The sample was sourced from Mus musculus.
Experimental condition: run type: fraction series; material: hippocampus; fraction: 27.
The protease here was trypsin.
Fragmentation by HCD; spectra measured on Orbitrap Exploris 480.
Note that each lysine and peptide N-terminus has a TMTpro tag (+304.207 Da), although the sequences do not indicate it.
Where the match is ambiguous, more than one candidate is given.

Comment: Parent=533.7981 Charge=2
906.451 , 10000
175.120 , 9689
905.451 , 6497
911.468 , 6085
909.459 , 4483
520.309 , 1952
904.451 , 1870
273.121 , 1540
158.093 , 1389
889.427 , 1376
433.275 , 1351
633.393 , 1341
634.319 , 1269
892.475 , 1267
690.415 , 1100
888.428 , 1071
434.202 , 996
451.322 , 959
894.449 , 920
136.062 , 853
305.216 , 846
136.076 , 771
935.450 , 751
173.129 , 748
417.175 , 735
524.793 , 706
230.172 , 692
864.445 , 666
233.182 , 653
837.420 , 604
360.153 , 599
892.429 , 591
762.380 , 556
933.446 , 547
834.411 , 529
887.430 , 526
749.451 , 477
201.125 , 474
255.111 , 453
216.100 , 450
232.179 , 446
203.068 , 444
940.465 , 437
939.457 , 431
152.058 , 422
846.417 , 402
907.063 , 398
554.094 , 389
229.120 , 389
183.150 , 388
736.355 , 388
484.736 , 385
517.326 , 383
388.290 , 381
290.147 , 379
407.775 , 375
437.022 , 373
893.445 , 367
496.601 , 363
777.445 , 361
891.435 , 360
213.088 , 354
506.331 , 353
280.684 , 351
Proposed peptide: QSLGSDR - near certain
Formula: C37[13C]7H76N12[15N]2O16
Calculated monoisotopic mass: 1065.5739 Da
Precursor mass error: +7.2 ppm
Explained intensity: 33%
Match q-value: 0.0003
From protein: ubiquitinyl hydrolase 1 (Usp31, E9Q6Y8)
Residues: 1153-1159
Protein's organism: Mus musculus
Measured neutral mass: 1065.582 Da
Interpreted peaks: 175.12 y1, 520.31 b2, 273.12 y2-NH3, 158.09 y1-NH3, 433.28 b1, 633.39 b3, 634.32 y6, 892.48 b6, 690.42 b4, 434.20 y4, 305.22 intact tag, 417.18 y4-NH3, 524.79 precursor-H2O++, 360.15 y3-NH3, 749.45 a5, 290.15 y2, 777.45 b5